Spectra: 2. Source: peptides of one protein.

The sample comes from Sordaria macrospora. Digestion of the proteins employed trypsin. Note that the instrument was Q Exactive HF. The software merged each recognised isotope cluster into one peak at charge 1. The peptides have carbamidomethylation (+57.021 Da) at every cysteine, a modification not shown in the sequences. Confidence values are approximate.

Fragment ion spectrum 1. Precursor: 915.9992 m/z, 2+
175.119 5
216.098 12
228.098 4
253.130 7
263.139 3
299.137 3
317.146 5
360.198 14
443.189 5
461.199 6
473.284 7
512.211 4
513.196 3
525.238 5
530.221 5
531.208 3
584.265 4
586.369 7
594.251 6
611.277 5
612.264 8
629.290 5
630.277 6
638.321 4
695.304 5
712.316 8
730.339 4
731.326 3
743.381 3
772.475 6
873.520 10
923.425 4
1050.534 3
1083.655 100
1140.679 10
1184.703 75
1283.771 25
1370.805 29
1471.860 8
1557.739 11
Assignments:
- 175.12: y1 +R
- 360.20: y3 +AN
- 473.28: y4 +I
- 586.37: y5 +L
- 772.48: y7 +SV
- 873.52: y8 +T
- 1083.66: y10 +PI
- 1184.70: y11 +T
- 1283.77: y12 +V
- 1370.81: y13 +S
- 1471.86: y14 +T
- 461.20: b5
- 228.10: b3-18
- 443.19: b5-18
- 530.22: b6-18
- 531.21: b6-17
- 629.29: b7-18
- 630.28: b7-17
- 730.34: b8-18
- 731.33: b8-17
- 216.10: internal TN
- 299.14: internal TNT-18
- 317.15: internal TNT
Likeliest peptide: GSTNTSVTPITSVLIANR
Assignment confidence: 99%

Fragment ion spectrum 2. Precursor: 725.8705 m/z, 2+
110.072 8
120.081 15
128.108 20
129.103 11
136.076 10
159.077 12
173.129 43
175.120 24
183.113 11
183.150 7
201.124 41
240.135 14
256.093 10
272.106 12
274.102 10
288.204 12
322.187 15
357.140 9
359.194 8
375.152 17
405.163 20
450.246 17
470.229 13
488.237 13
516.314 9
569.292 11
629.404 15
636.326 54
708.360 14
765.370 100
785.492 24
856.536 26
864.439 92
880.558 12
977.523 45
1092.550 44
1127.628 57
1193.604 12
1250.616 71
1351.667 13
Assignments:
- 175.12: y1 +R
- 322.19: y2 +F
- 450.25: y3 +Q
- 636.33: y4 +W
- 765.37: y5 +E
- 864.44: y6 +V
- 977.52: y7 +L
- 1092.55: y8 +D
- 1193.60: y9 +T
- 1250.62: y10 +G
- 1351.67: y11 +T
- 201.12: b2 +VT
- 359.19: b4 +GT
- 183.11: b2-18
- 240.14: b3-18
- 569.29: b6-18
- 173.13: a2
- 159.08: internal TG
- 256.09: internal GTD-18
- 274.10: internal GTD
- 375.15: internal TGTD
- 120.08: imm(F)
Likeliest peptide: VTGTDLVEWQFR
Assignment confidence: 99%

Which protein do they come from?
Uncharacterized protein (SMACR_01282, A0A8S8ZXI4).

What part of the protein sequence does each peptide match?
GSTNTSVTPITSVLIANR (44-61), VTGTDLVEWQFR (354-365).

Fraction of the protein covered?
They account for 30 of the protein's 743 residues (4%).